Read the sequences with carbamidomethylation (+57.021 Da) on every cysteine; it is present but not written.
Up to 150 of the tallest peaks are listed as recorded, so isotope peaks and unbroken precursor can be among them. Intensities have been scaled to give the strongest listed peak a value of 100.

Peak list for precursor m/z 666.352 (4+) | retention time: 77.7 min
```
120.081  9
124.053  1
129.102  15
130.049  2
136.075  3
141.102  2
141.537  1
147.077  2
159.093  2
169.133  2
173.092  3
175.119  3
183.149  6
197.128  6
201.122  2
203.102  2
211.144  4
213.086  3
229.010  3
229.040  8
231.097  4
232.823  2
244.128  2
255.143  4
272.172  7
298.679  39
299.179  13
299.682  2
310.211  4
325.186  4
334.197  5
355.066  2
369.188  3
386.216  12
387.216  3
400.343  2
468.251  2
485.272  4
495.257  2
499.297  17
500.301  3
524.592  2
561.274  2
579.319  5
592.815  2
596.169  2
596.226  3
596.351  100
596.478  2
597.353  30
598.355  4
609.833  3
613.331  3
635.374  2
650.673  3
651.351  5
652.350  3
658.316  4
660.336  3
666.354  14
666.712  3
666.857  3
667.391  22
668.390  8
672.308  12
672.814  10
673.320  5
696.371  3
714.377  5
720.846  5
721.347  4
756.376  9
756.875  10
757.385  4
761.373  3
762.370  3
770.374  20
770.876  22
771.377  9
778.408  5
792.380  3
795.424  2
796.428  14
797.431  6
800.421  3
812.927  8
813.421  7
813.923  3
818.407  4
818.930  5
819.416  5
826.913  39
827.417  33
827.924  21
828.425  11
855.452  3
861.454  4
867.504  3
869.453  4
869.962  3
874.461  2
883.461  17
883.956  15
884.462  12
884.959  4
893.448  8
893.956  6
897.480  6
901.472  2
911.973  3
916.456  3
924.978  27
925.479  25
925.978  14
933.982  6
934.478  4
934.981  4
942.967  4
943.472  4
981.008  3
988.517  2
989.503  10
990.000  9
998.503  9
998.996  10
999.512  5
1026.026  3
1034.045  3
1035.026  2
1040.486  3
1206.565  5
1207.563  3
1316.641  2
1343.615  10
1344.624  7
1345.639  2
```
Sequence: KDQLQTFSEEHPVLLTEAPLNPR (very strong)
PTMs: none | Elemental formula: C118H188N32O38 | Share of listed intensity explained: 75% | Bond coverage: 18 of 22 | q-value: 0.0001 | Source protein: Alpha-centractin (ACTR1A, P61163) | Position in protein: 96-118 | Species: Homo sapiens | Precursor neutral mass: 2661.379 Da | Residues whose order the peaks leave open: K1-D2, Q3-L4, S8-E10
Annotation: 175.119 -> y1 +R; 272.172 -> y2 +P; 386.216 -> y3 +N; 499.297 -> y4 +L; 596.351 -> y5 +P; 298.679 -> y5²⁺; 334.197 -> y6²⁺ +A; 796.428 -> y7 +E; 897.480 -> y8 +T; 901.472 -> y16²⁺; 244.128 -> b2 +KD; 485.272 -> b4 +QL; 613.331 -> b5 +Q; 714.377 -> b6 +T; 861.454 -> b7 +F; 1206.565 -> b10 +SEE; 1343.615 -> b11 +H; 672.308 -> b11²⁺; 720.846 -> b12²⁺ +P; 770.374 -> b13²⁺ +V; 826.913 -> b14²⁺ +L; 883.461 -> b15²⁺ +L; 933.982 -> b16²⁺ +T; 998.503 -> b17²⁺ +E; 255.143 -> y2-NH3; 369.188 -> y3-NH3; 579.319 -> y5-NH3; 778.408 -> y7-H2O; 468.251 -> b4-NH3; 696.371 -> b6-H2O; 761.373 -> b13-H2O²⁺; 818.407 -> b14-NH3²⁺; 874.461 -> b15-H2O²⁺; 924.978 -> b16-H2O²⁺; 989.503 -> b17-H2O²⁺; 666.354 -> p⁴⁺; 169.133 -> int(PV-CO); 183.149 -> int(PL-CO); 197.128 -> int(PV); 203.102 -> int(TE-CO); 211.144 -> int(PL); 213.086 -> int(TE-H2O); 231.097 -> int(TE); 310.211 -> int(PVL); 325.186 -> int(PLN); 120.081 -> imm(F); 299.179 -> y5²⁺ isotope; 299.682 -> y5²⁺ 2nd isotope; 387.216 -> y3 isotope; 500.301 -> y4 isotope; 597.353 -> y5 isotope; 598.355 -> y5 2nd isotope; 672.814 -> b11²⁺ isotope; 673.320 -> b11²⁺ 2nd isotope; 721.347 -> b12²⁺ isotope; 770.876 -> b13²⁺ isotope; 771.377 -> b13²⁺ 2nd isotope; 797.431 -> y7 isotope; 827.417 -> b14²⁺ isotope; 827.924 -> b14²⁺ 2nd isotope; 828.425 -> b14²⁺ 3rd isotope; 883.956 -> b15²⁺ isotope; 884.462 -> b15²⁺ 2nd isotope; 884.959 -> b15²⁺ 3rd isotope; 925.479 -> b16-H2O²⁺ isotope; 925.978 -> b16-H2O²⁺ 2nd isotope; 934.478 -> b16²⁺ isotope; 934.981 -> b16²⁺ 2nd isotope; 990.000 -> b17-H2O²⁺ isotope; 998.996 -> b17²⁺ isotope; 1207.563 -> b10 isotope; 1344.624 -> b11 isotope; 1345.639 -> b11 2nd isotope

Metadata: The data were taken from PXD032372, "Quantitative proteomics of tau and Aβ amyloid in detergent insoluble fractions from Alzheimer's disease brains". The sample analysed here came from Homo sapiens. Sample conditions: material: frontal cortex; clinical group: Alzheimer's disease. Protein cleavage by Lys-N. The fragmentation method was HCD, and the measurements were made on Orbitrap Eclipse.